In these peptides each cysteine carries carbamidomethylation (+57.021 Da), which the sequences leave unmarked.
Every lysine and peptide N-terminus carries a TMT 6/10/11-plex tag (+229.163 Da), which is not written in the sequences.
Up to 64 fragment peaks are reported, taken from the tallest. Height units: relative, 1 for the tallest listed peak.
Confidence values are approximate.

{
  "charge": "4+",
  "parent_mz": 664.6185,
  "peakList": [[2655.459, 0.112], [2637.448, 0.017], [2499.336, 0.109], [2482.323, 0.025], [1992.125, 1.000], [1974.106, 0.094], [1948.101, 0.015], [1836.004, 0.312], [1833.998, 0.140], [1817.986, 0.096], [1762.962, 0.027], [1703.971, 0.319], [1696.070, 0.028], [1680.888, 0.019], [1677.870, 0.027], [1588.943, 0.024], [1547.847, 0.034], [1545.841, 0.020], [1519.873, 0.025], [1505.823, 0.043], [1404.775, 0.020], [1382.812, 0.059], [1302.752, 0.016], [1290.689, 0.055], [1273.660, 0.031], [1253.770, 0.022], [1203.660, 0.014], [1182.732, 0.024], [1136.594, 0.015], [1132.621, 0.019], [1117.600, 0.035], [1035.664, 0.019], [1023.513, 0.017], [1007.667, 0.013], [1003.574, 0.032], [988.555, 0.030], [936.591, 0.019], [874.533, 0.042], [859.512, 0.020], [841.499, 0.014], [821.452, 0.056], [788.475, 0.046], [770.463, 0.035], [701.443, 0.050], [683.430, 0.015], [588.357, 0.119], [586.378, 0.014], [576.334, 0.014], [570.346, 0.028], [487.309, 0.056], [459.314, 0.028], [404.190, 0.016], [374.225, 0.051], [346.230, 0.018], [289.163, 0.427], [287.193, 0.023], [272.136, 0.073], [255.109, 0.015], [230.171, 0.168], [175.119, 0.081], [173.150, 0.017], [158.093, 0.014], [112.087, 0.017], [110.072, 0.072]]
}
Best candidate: TFKTVFAEHISDECKR 90%
Elemental formula: C110[13C]12H194N27[15N]3O33S; Calculated mass: 2654.4459 Da; Matched intensity: 19%; Cleavages seen: 9 of 15; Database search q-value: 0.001; Neutral mass: 2654.445 Da; Residues the ladder does not order: T1-T4, S11-D12, E13-K15
Fragment assignments:
- 110.072: Imm-H
- 112.087: Imm-R-17
- 158.093: y1-17
- 175.119: y1
- 230.171: cleaved tag
- 821.452: y4
- 936.591: b4
- 1007.667: a5
- 1023.513: y6
- 1035.664: b5
- 1136.594: y7
- 1182.732: b6
- 1253.770: b7
- 1273.660: y8
- 1382.812: b8
- 1519.873: b9
- 1817.986: b12-17
- 2655.459: p

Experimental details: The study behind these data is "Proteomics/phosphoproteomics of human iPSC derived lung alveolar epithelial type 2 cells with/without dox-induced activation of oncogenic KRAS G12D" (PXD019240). The sample was prepared from Homo sapiens. The sample: strain: iPSC line with NKX2-1 GFP and SFTPC tdTomato reporters; material: iPSC-derived alveolar epithelial type 2 cells; genotype: doxycycline-inducible KRAS G12D in AAVS1; extract: whole proteome; tmt mix: doxycycline vs vehicle. Proteolysis: trypsin. The spectra were recorded on Q Exactive HF-X. Fragments with a clear isotope pattern were recalculated as singly charged ions.